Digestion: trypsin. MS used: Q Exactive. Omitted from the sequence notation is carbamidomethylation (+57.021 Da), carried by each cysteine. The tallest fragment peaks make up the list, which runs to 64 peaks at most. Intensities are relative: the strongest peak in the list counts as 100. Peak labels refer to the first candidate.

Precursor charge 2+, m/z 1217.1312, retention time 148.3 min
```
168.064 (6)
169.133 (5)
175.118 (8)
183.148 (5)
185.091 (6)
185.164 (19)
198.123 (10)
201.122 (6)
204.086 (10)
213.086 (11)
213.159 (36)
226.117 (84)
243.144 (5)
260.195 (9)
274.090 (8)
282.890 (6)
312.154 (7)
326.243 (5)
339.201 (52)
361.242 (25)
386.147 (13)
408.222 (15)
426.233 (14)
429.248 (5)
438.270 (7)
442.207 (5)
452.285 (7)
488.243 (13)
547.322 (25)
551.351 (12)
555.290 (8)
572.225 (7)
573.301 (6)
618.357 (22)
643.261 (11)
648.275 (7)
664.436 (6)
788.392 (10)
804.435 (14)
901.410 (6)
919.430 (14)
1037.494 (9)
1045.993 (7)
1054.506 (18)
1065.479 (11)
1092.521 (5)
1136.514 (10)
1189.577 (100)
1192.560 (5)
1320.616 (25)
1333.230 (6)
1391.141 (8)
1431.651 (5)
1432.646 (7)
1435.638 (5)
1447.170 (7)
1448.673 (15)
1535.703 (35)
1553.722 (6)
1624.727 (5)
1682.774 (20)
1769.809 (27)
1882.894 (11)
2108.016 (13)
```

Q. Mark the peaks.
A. [(185.164, "a_2"), (198.123, "internal PQ-CO"), (201.122, "internal LS"), (213.159, "b_2"), (226.117, "internal PQ"), (260.195, "y_2"), (326.243, "b_3"), (339.201, "internal LPQ"), (361.242, "y_3"), (386.147, "internal PCQ"), (426.233, "internal PQLS"), (452.285, "internal LLPQ"), (547.322, "y_4"), (551.351, "b_5"), (572.225, "internal PCQW"), (573.301, "internal PQLSF"), (618.357, "y_5"), (643.261, "internal PCQWA"), (664.436, "b_6"), (804.435, "y_6"), (1045.993, "y_17-NH3²⁺"), (1054.506, "y_17²⁺"), (1092.521, "y_8"), (1189.577, "y_9"), (1320.616, "y_10"), (1431.651, "y_11-NH3"), (1432.646, "y_11-NH3 isotope"), (1448.673, "y_11"), (1535.703, "y_12"), (1682.774, "y_13"), (1769.809, "y_14"), (1882.894, "y_15"), (2108.016, "y_17")]

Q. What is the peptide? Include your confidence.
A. VLLPQLSFSQMPCQWAWTLK - 0.99

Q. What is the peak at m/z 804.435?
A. The ion at m/z 804.435 is y_6, corresponding to the last 6 residues (WAWTLK), charge 1+.